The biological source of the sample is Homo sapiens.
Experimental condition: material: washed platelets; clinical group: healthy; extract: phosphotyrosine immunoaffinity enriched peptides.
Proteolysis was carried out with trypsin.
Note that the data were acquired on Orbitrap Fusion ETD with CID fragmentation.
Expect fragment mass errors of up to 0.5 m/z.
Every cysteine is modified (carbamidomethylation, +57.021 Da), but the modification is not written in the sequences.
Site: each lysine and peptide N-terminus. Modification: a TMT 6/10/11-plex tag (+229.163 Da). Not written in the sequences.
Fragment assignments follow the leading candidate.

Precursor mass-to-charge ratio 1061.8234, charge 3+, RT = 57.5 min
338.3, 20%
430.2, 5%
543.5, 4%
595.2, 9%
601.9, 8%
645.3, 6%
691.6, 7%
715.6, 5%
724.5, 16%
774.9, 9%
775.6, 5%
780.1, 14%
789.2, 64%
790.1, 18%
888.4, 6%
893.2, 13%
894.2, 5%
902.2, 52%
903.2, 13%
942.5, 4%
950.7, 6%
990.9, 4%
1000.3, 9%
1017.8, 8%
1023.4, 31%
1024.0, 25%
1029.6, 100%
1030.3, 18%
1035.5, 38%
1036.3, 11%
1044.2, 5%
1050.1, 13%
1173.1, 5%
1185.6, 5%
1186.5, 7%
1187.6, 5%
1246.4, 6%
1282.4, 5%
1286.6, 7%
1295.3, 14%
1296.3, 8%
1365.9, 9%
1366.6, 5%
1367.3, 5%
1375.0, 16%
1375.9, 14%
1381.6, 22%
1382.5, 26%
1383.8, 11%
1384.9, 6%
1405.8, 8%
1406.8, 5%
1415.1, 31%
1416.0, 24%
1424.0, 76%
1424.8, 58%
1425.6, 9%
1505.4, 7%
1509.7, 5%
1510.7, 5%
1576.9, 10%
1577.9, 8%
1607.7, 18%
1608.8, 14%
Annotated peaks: y2 = 338.3, b2 = 430.2, b3 = 543.5, y5 = 595.2, b9²⁺ = 601.9, y11²⁺ = 691.6, y6 or b12²⁺ = 724.5, b13-H2O²⁺ = 780.1, b13²⁺ = 789.2, b15-H2O²⁺ = 893.2, b15²⁺ = 902.2, y8 = 942.5, b16²⁺ = 950.7, b17²⁺ = 1000.3, y9 = 1185.6, b21²⁺ = 1295.3, y11 = 1381.6, b24-H2O²⁺ or b24-NH3²⁺ = 1415.1, b24²⁺ = 1424.0, b25²⁺ = 1505.4, y12 = 1510.7, b13 = 1576.9, b13 13C = 1577.9, y13 = 1607.7, y13 13C = 1608.8
Putative IDs:
1. AELSYRGPVSGTEPEPVY[Phospho]SMEAADYR (prob. 0.60)
2. AELSYRGPVSGTEPEPVYS[Phospho]MEAADYR (prob. 0.35)
The site of the modification is ambiguous.
Source protein: Src substrate cortactin (CTTN, Q14247)